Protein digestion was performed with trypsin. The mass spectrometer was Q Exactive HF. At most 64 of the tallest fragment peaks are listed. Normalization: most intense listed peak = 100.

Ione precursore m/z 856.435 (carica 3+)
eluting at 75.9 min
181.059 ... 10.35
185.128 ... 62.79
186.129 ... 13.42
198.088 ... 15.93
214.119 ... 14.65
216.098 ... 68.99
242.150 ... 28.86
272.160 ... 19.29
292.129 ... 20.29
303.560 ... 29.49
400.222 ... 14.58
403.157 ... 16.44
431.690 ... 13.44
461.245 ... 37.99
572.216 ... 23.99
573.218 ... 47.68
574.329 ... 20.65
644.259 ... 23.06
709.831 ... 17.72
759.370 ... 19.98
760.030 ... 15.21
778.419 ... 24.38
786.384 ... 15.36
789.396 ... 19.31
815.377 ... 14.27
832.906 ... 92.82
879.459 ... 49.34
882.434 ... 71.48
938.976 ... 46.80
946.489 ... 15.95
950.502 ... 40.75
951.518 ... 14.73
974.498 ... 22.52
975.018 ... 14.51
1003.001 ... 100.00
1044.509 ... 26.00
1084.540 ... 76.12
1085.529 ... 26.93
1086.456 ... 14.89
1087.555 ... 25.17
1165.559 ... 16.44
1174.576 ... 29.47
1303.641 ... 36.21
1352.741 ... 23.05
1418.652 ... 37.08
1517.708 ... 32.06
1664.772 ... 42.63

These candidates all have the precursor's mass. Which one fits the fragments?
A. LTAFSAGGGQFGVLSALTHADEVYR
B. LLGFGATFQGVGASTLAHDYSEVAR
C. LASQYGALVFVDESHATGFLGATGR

C, that is, LASQYGALVFVDESHATGFLGATGR. Matched fragment ions of the b and y series: 1 for A, 0 for B and 22 for C.

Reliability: almost certain, 99%
Matched peaks:
185.13: b2
198.09: int. SQ-H2O
216.10: int. SQ
242.15: int. GAL
272.16: b3
292.13: int. QY
400.22: b4
461.25: y5
574.33: y6
709.83: y14++
759.37: y15++
778.42: y8
832.91: y16++
879.46: y9
882.43: y17++
938.98: y18++
950.50: y10
974.50: y19++
1003.00: y20++
1084.54: y21++
1087.56: y11
1174.58: y12
1303.64: y13
1418.65: y14
1517.71: y15
1664.77: y16